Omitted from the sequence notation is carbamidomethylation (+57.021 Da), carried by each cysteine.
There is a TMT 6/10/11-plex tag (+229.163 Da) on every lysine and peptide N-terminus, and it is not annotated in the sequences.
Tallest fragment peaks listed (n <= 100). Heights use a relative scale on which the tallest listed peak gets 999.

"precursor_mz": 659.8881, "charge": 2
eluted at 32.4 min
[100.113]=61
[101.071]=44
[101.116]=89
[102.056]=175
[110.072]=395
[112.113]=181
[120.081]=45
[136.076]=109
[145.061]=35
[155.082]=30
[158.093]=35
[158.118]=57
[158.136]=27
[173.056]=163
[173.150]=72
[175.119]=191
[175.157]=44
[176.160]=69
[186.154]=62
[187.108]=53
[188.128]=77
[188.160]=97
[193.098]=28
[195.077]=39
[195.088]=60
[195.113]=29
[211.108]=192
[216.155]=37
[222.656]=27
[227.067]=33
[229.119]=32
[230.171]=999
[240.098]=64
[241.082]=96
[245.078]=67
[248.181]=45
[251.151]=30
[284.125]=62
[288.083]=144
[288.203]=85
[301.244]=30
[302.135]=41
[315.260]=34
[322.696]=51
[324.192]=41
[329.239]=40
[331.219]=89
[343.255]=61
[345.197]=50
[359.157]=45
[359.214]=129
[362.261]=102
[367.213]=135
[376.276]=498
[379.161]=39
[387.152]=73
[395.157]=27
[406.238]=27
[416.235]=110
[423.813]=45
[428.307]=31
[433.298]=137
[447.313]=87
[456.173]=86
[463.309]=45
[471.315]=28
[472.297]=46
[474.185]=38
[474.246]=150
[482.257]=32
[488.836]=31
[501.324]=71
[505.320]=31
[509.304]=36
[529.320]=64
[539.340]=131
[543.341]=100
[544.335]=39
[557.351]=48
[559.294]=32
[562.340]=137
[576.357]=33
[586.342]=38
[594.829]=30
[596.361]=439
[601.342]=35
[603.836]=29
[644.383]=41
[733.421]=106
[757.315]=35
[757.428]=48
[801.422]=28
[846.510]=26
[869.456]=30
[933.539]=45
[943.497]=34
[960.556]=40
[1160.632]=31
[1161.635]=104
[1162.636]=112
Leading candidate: EGIEVGEK - 0.98
Molecular formula: C52[13C]8H101N11[15N]2O19
Precursor mass error: +5.4 ppm
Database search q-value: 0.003
Protein's organism: Mus musculus
Observed mass: 1317.762 Da
Peak labels:
376.276 y1+
505.320 y2+
562.340 y3+
960.556 y7+
359.214 b1+
416.235 b2+
529.320 b3+
757.428 b5+
943.497 b7+
544.335 y3-H2O+
644.383 y4-NH3+
322.696 y4-NH3++
331.219 a1+
501.324 a3+
102.056 imm E
230.171 intact tag

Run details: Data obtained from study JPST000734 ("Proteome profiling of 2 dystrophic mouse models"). Taxonomy: Mus musculus. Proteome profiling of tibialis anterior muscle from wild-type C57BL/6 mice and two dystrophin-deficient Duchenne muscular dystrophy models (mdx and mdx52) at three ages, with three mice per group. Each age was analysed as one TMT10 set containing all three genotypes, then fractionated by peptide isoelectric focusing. Recorded for this sample: strain: C57BL/6 background; material: tibialis anterior muscle; health: mixed: healthy and Duchenne muscular dystrophy models; multiplexed genotypes: wild type, mdx, mdx52 (3 mice each); fraction: IEF fraction 33. Protease used: trypsin. The peptide ions were fragmented by HCD; the mass spectrometer was Q Exactive.